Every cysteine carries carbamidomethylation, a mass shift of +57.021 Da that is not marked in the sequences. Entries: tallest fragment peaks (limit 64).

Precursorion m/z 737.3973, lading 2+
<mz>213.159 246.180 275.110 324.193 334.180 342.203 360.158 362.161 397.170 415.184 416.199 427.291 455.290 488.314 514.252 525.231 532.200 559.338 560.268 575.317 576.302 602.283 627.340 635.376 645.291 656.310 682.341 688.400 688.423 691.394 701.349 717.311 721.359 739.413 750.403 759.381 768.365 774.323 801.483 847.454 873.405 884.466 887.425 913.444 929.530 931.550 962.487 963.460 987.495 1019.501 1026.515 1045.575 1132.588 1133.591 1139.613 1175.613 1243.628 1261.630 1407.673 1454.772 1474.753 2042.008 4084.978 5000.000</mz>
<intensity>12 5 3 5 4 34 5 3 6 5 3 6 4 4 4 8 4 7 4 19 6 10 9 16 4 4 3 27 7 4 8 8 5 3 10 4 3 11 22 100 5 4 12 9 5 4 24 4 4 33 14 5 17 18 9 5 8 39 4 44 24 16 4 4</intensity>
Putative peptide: LVELGDPDFIEVK, probability 99%
Elemental formula: C68H108N14O22; Calculated monoisotopic mass: 1472.7763 Da; Share of listed intensity explained: 51%; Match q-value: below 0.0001
Peak annotations: 246.180 [y(2)+], 488.314 [y(4)+], 635.376 [y(5)+], 750.403 [y(6)+], 847.454 [y(7)+], 962.487 [y(8)+], 1019.501 [y(9)+], 1132.588 [y(10)+], 1261.630 [y(11)+], 213.159 [b(2)+], 342.203 [b(3)+], 455.290 [b(4)+], 627.340 [b(6)+], 1243.628 [y(11)-H2O+], 324.193 [b(3)-H2O+], 427.291 [a(4)+], 360.158 [internal PDF], 415.184 [internal ELGD], 602.283 [internal PDFIE], 701.349 [internal PDFIEV], 1133.591 [y(10)+ isotope]

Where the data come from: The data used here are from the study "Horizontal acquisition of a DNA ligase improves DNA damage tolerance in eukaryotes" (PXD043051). In terms of species, the sample is from Adineta vaga. Recorded for this sample: material: whole animal soluble protein extract. The digestion used trypsin. Instrument | timsTOF Pro.